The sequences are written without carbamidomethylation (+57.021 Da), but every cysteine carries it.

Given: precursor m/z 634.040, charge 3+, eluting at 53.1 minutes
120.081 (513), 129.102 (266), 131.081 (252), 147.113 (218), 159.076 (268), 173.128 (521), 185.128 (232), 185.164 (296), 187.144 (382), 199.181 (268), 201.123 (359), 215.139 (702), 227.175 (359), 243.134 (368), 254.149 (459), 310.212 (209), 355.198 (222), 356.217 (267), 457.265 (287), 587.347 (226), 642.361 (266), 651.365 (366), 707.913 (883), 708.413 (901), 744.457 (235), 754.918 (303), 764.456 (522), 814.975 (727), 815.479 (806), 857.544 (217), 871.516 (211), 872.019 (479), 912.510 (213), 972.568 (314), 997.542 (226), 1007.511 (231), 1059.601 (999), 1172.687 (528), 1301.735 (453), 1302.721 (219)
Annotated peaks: 147.113 y1 | 744.457 y6 | 857.544 y7 | 972.568 y8 | 1059.601 y9 | 1172.687 y10 | 1301.735 y11 | 651.365 y11^2 | 707.913 y12^2 | 764.456 y13^2 | 814.975 y14^2 | 871.516 y15^2 | 159.076 b2 | 129.102 y1-H2O | 642.361 y11-H2O^2 | 254.149 b3-H2O | 355.198 b4-H2O | 131.081 a2 | 173.128 int. SL-CO | 187.144 int. LT-CO | 199.181 int. LL-CO | 201.123 int. SL | 215.139 int. LT | 227.175 int. LL | 243.134 int. LE | 356.217 int. LLE | 457.265 int. TLLE | 708.413 y12^2 iso1 | 815.479 y14^2 iso1 | 1302.721 y11 iso1
Candidate: ASLTLLEISDLNELLKK
Match confidence: firm
Also possible: none
Molecular formula: C85H150N20O28; Monoisotopic mass: 1899.0928 Da; Backbone bonds with an ion: 11 of 16; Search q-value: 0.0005; Specificity: one end was not made by the enzyme

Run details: Experimental condition: run type: standard; material: synthetic tryptic peptide pool. Instrument = Orbitrap Fusion ETD; fragmentation = HCD. The sample consists of synthetic peptides.